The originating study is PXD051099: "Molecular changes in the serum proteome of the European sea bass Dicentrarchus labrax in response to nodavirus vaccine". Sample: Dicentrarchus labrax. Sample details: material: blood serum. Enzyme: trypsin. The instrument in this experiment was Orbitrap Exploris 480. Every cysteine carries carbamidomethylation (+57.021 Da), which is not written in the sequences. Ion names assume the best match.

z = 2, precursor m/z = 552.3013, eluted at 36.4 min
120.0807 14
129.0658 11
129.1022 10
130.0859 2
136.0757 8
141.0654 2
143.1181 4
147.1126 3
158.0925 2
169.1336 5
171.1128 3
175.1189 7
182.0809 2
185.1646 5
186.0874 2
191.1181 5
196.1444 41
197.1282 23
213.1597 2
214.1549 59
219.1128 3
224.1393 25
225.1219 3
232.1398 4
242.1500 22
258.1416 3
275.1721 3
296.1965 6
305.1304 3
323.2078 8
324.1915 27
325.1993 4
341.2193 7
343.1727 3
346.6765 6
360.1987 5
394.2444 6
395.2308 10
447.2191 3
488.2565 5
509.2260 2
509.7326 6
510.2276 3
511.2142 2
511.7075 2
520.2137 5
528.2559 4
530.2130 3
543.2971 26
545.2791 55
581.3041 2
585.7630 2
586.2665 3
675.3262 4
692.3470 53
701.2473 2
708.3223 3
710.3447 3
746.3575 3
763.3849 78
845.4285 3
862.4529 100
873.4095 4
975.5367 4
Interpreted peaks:
* 175.1189 = y1
* 232.1398 = y2
* 360.1987 = y3
* 488.2565 = y4
* 545.2791 = y5
* 692.3470 = y6
* 346.6765 = y6^2
* 763.3849 = y7
* 862.4529 = y8
* 975.5367 = y9
* 242.1500 = b2
* 341.2193 = b3
* 158.0925 = y1-NH3
* 343.1727 = y3-NH3
* 528.2559 = y5-NH3
* 675.3262 = y6-NH3
* 746.3575 = y7-NH3
* 845.4285 = y8-NH3
* 224.1393 = b2-H2O
* 225.1219 = b2-NH3
* 323.2078 = b3-H2O
* 324.1915 = b3-NH3
* 394.2444 = b4-H2O
* 395.2308 = b4-NH3
* 214.1549 = a2
* 543.2971 = precursor-H2O^2
* 143.1181 = internal VA-CO
* 171.1128 = internal VA
* 185.1646 = internal IV-CO
* 186.0874 = internal GQ
* 191.1181 = internal AF-CO
* 213.1597 = internal IV
* 219.1128 = internal AF
* 120.0807 = imm(F)
Top hit: QIVAFGQQGR
Estimated probability: 99%
Not ruled out: -
Error: -0.3 ppm
Bonds covered: 9 of 9
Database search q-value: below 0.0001
Source protein: Complement C4B (Chido/Rodgers blood group) (LOC127366977, A0A8C4ES51)
Taxon: Dicentrarchus labrax
Measured neutral mass: 1102.588 Da